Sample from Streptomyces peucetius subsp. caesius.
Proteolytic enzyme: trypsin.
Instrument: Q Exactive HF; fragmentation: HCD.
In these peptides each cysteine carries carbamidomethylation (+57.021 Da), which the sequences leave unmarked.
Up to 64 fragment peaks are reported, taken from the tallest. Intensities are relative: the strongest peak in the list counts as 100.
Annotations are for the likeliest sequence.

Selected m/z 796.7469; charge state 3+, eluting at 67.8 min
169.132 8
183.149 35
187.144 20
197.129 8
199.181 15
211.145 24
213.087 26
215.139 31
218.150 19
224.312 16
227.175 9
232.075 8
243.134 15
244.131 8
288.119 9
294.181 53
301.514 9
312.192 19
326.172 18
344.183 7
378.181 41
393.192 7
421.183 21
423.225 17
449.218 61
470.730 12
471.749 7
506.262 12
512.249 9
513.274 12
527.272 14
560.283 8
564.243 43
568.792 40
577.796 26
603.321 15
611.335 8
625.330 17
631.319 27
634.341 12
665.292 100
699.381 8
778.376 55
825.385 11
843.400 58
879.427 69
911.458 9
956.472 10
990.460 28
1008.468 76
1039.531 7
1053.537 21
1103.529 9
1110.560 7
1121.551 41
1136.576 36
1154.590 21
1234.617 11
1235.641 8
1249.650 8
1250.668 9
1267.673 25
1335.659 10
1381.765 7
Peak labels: 183.149 PL-28 internal | 187.144 LT-28 internal | 197.129 LT-18 internal | 199.181 LL-28 internal | 211.145 PL internal | 213.087 PD internal | 215.139 LT internal | 218.150 y2 | 227.175 LL internal | 232.075 AC internal | 243.134 LE internal | 288.119 TDA internal | 294.181 PLT-18 internal | 312.192 PLT internal | 326.172 LPD internal | 344.183 LET internal | 378.181 y3 | 421.183 b4 | 423.225 PLPD internal | 449.218 y4 | 470.730 b9(2+) | 527.272 b10(2+) | 564.243 y5 | 568.792 b11-18(2+) | 577.796 b11(2+) | 603.321 a6 | 625.330 b12-18(2+) | 631.319 b6 | 634.341 b12(2+) | 665.292 y6 | 778.376 y7 | 825.385 b8-18 | 843.400 b8 | 879.427 y8 | 990.460 y9-18 | 1008.468 y9 | 1053.537 b10 | 1121.551 y10 | 1136.576 b11-18 | 1154.590 b11 | 1249.650 b12-18 | 1267.673 b12
Putative peptide: GPEHPLPDPLTLLETLTDACAK (high)
Formula: C105H170N26O35S; Explained intensity: 86%; Cleavages seen: 15 of 21; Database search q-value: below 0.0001; Protein: Bifunctional DNA primase/polymerase (OGH68_10000, A0ABY6I4G8); Location: 212-233; Taxon: Streptomyces peucetius; Observed mass: 2387.219 Da